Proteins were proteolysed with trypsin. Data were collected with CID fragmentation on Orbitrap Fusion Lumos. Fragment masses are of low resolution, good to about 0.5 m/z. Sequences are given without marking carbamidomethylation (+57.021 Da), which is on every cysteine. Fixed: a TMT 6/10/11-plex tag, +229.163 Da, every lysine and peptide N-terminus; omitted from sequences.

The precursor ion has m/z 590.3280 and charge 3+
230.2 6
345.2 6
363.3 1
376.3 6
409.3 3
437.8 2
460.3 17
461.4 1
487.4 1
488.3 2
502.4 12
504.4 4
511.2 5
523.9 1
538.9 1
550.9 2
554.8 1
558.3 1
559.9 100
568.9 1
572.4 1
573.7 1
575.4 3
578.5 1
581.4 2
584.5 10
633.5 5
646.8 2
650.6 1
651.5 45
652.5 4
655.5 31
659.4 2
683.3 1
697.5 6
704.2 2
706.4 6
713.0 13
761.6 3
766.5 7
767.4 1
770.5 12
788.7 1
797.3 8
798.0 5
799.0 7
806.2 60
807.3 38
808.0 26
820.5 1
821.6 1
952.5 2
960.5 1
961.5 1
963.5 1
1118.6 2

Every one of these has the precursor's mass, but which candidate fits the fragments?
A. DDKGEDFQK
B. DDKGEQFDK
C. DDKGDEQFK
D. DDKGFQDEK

DDKGEDFQK, choice A.

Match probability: 0.99
Peak assignments:
y1: 376.3
y2: 504.4
y3: 651.5
y4: 766.5
y6: 952.5
y7++: 655.5
y8++: 713.0
b1: 345.2
b2: 460.3
b3++: 409.3
b4++: 437.8
b5++: 502.4
b6: 1118.6
b6++: 559.9
b8++: 697.5
p-H2O+++: 584.5
b2 M+1: 461.4
y3 M+1: 652.5
y4 M+1: 767.4